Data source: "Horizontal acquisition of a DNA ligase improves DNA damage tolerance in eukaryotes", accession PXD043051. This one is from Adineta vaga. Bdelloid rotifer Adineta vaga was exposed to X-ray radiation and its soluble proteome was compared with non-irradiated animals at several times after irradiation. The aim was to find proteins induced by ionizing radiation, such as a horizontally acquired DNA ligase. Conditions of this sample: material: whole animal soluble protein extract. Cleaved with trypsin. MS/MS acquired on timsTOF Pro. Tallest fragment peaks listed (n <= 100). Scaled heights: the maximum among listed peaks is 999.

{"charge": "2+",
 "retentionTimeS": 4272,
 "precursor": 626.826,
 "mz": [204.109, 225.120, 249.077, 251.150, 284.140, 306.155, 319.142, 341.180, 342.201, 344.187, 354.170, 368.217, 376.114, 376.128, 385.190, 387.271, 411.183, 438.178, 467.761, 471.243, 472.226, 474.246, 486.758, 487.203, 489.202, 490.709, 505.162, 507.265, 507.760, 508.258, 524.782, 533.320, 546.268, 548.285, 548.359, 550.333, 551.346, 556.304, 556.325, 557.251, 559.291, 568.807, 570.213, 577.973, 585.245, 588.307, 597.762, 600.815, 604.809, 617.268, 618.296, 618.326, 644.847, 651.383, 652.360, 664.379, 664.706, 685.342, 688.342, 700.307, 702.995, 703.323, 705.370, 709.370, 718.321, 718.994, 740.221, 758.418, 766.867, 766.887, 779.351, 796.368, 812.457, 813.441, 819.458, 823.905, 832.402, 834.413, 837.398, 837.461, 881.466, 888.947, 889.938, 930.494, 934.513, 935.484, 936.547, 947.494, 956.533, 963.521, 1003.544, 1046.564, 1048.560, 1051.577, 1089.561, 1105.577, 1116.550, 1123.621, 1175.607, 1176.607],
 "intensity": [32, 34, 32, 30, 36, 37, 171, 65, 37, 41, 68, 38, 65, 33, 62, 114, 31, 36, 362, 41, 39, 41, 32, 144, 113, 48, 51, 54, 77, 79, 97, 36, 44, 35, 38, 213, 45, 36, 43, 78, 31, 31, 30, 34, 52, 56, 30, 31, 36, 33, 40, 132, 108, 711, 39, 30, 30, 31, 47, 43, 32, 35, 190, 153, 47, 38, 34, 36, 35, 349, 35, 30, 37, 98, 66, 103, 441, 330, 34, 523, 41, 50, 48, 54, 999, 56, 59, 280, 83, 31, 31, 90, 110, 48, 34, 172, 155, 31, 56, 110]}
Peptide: FGNPWTYVLR (99%)
PTMs: none | Chemical formula: C61H85N15O14 | Calculated monoisotopic mass: 1251.6400 Da | Intensity explained: 38% | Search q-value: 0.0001 | Precursor neutral mass: 1251.637 Da | Stretches of unproven order: V8-R10
Marked peaks:
y3: 387.27
y4: 550.33
y5: 651.38
y6: 837.46
y7: 934.51
y7 2+: 467.76
y8: 1048.56
y8 2+: 524.78
y9: 1105.58
b3: 319.14
b6: 703.32
y6-H2O: 819.46
b5-NH3: 585.25